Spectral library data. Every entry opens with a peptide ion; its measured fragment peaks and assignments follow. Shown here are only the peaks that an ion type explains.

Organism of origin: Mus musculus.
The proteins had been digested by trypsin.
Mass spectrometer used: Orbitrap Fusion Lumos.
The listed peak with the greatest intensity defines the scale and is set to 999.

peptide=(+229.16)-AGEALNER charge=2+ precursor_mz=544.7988
102.055 65 imm(E)
112.087 71 imm(R-NH3)
157.108 31 y1-H2O
158.092 95 y1-NH3
175.119 802 y1
216.098 31 NE-CO internal
228.134 26 LN internal
230.170 728 intact tag
244.093 71 NE internal
258.108 30 GEA internal
273.212 142 a1
287.135 99 y2-NH3
301.207 216 b1
304.162 89 y2
358.229 105 b2
401.178 178 y3-NH3
418.205 48 y3
459.276 105 a3
487.271 559 b3
514.262 24 y4-NH3
530.314 85 a4
531.289 48 y4
535.794 265 p-H2O²⁺
536.286 151 p-NH3²⁺
540.298 40 b4-H2O
558.308 999 b4
602.325 355 y5
643.398 151 a5
653.380 33 b5-H2O
671.392 662 b5
757.440 72 a6
771.363 19 y7-NH3
785.435 557 b6
788.389 381 y7
886.482 171 a7
914.477 377 b7
Posterior probability: 0.99